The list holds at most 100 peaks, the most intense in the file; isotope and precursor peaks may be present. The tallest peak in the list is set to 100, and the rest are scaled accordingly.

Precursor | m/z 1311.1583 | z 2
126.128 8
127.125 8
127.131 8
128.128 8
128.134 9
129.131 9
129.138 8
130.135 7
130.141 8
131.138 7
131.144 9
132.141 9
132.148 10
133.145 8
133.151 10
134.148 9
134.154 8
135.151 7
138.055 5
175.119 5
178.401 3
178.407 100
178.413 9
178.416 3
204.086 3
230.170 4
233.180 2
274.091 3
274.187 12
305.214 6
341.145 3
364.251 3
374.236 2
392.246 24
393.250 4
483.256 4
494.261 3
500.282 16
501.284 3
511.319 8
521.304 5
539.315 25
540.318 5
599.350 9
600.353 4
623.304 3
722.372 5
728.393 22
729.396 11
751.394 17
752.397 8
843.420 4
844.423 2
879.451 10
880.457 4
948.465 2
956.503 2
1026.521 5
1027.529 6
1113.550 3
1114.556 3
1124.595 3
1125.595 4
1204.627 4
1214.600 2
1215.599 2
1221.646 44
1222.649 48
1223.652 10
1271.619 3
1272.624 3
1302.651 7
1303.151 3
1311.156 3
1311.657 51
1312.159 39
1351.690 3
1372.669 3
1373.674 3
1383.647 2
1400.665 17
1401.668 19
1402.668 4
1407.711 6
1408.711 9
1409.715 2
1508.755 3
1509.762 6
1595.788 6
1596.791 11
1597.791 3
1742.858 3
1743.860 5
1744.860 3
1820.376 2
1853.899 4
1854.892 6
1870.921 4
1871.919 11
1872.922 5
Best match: (tmtpro)-SFPDQFSTGEPPALDEVPEVR
Est. probability: 99%
Elemental formula: C111[13C]7H178N26[15N]2O39; Monoisotopic mass: 2620.2982 Da; Mass error: +1.5 ppm; Intensity explained: 71%; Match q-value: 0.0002; Protein's organism: Homo sapiens; Order not shown by the fragments: P3-D4, P12-A13, P18-E19
Peak identities:
175.119 y1
274.187 y2
500.282 y4
599.350 y5
728.393 y6
843.420 y7
956.503 y8
1124.595 y10
1221.646 y11
1407.711 y13
1508.755 y14
1595.788 y15
1742.858 y16
1870.921 y17
392.246 b1
539.315 b2
751.394 b4
879.451 b5
1026.521 b6
1113.550 b7
1214.600 b8
1271.619 b9
1400.665 b10
483.256 y4-NH3
1204.627 y11-NH3
1853.899 y17-NH3
521.304 b2-H2O
1383.647 b10-NH3
364.251 a1
511.319 a2
1372.669 a10
1302.651 p-NH3++
1311.156 p++
341.145 int PDQ
494.261 int PPALD
623.304 int PPALDE
305.214 intact tag
126.128 reporter ion
127.125 reporter ion
127.131 reporter ion
128.128 reporter ion
128.134 reporter ion
129.131 reporter ion
129.138 reporter ion
130.135 reporter ion
130.141 reporter ion
131.138 reporter ion
131.144 reporter ion
132.141 reporter ion
132.148 reporter ion
133.145 reporter ion
133.151 reporter ion
134.148 reporter ion
134.154 reporter ion
135.151 reporter ion
393.250 b1 M+1
501.284 y4 M+1
540.318 b2 M+1
600.353 y5 M+1
729.396 y6 M+1
752.397 b4 M+1
844.423 y7 M+1
880.457 b5 M+1
1027.529 b6 M+1
1114.556 b7 M+1
1215.599 b8 M+1
1222.649 y11 M+1
1223.652 y11 M+2
1272.624 b9 M+1
1303.151 p-NH3++ M+1
1373.674 a10 M+1
1401.668 b10 M+1
1402.668 b10 M+2
1408.711 y13 M+1
1409.715 y13 M+2
1596.791 y15 M+1
1597.791 y15 M+2
1743.860 y16 M+1
1744.860 y16 M+2
1854.892 y17-NH3 M+1

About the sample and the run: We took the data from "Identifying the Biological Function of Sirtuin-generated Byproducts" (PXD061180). The sample was prepared from Homo sapiens. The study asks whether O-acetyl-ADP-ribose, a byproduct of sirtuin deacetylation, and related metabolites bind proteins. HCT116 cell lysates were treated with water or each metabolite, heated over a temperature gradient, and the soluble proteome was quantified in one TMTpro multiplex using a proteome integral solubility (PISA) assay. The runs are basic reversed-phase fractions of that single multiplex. For digestion, trypsin was used. MS/MS on Orbitrap Fusion Lumos, fragmentation by HCD.